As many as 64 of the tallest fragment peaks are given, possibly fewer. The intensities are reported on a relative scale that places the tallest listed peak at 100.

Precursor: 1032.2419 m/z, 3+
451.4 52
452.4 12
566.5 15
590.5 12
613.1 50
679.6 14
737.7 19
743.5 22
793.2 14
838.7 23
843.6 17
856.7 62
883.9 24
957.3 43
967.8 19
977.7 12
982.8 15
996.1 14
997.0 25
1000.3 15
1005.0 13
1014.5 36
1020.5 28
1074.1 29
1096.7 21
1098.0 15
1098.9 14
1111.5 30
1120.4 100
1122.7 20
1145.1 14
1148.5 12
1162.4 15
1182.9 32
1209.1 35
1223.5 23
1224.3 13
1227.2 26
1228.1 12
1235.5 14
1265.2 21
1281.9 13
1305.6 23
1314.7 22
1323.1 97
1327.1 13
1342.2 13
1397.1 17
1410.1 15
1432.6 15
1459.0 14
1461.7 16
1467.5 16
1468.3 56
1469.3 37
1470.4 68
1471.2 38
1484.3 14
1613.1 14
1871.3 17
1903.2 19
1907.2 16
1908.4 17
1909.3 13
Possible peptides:
#1 [+304.2071]-YSSTLPNDVQTTSGDLK[+304.2071]LDK[+304.2071] | high, 99%
Modified residues: a TMTpro tag on the N-terminus, a TMTpro tag on K17 and a TMTpro tag on K20 | Chemical formula: C117[13C]21H227N27[15N]6O45 | Calculated monoisotopic mass: 3093.7015 Da | Error: +0.8 ppm | Intensity explained: 44% | Bonds covered: 14 of 19 | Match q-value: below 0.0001 | Protein: Mitochondrial nucleoid-associated protein 1 (MTNAP1, Q9BSJ5) | Protein's organism: Homo sapiens | Stretches of unproven order: P6-N7, T12-S13, G14-D15, L16-K17
Interpreted peaks:
451.4 52 y1
452.4 12 y1 iso1
566.5 15 y2
590.5 12 ?
613.1 50 y5(2+)
679.6 14 y3
737.7 19 ?
743.5 22 b4
793.2 14 y9(2+)
838.7 23 ?
843.6 17 y10(2+)
856.7 62 b5
883.9 24 ?
957.3 43 y12(2+)
967.8 19 ?
977.7 12 ?
982.8 15 ?
996.1 14 ?
997.0 25 ?
1000.3 15 ?
1005.0 13 ?
1014.5 36 y13(2+)
1020.5 28 ?
1074.1 29 ?
1096.7 21 ?
1098.0 15 ?
1098.9 14 ?
1111.5 30 ?
1120.4 100 y15(2+)
1122.7 20 ?
1145.1 14 ?
1148.5 12 ?
1162.4 15 ?
1182.9 32 b8
1209.1 35 b17(2+)
1223.5 23 ?
1224.3 13 ?
1227.2 26 y17(2+)
1228.1 12 ?
1235.5 14 ?
1265.2 21 b18(2+)
1281.9 13 b9
1305.6 23 ?
1314.7 22 y19(2+)
1323.1 97 b19(2+)
1327.1 13 ?
1342.2 13 ?
1397.1 17 y7
1410.1 15 ?
1432.6 15 ?
1459.0 14 ?
1461.7 16 ?
1467.5 16 ?
1468.3 56 ?
1469.3 37 ?
1470.4 68 ?
1471.2 38 ?
1484.3 14 ?
1613.1 14 ?
1871.3 17 ?
1903.2 19 ?
1907.2 16 ?
1908.4 17 ?
1909.3 13 ?

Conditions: Organism: Homo sapiens. Sample conditions: strain: Ramos; material: cells. Enzyme used for proteolysis: trypsin. Acquired with CID fragmentation. MS2 resolution: low (0.5 m/z tolerance).